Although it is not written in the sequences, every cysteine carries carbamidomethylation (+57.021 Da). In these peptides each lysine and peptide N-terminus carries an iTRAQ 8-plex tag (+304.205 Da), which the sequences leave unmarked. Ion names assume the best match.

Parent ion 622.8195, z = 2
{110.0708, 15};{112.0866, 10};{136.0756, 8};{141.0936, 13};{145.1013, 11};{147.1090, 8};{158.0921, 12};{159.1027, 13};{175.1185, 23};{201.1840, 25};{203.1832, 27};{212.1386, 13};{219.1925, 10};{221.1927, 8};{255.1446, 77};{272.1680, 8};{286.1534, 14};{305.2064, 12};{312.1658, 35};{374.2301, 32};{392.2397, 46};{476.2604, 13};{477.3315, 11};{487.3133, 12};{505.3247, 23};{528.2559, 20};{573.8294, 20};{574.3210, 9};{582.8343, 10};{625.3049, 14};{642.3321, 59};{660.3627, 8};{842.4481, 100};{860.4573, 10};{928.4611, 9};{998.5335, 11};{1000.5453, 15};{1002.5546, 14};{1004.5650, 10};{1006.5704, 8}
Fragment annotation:
y2-NH3 255.1446
y6-H3PO4 642.3321
b1 392.2397
y3-NH3 312.1658
b2 505.3247
y1 175.1185
p-H3PO4++ 573.8294
y4 476.2604
intact tag 305.2064
b2-H2O 487.3133
y1-NH3 158.0921
a2 477.3315
imm R-NH3 112.0866
p-H3PO4++ isotope 574.3210
y2 272.1680
Peptide candidates:
* SLPS[+79.9663]FGPR - confident
Modifications: phosphorylation on S4; Chemical formula: C46[13C]7H86N14[15N]O17P; Calculated mass: 1243.6269 Da; Matched intensity: 47%; Cleavages seen: 5 of 7; Measured neutral mass: 1243.624 Da; Stretches of unproven order: P3-S4, F5-G6

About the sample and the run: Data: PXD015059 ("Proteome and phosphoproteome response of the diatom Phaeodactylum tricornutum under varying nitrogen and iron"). Sample source (organism): Phaeodactylum tricornutum. Conditions of this sample: material: cells; fraction: fraction 2. The instrument was LTQ Orbitrap Velos.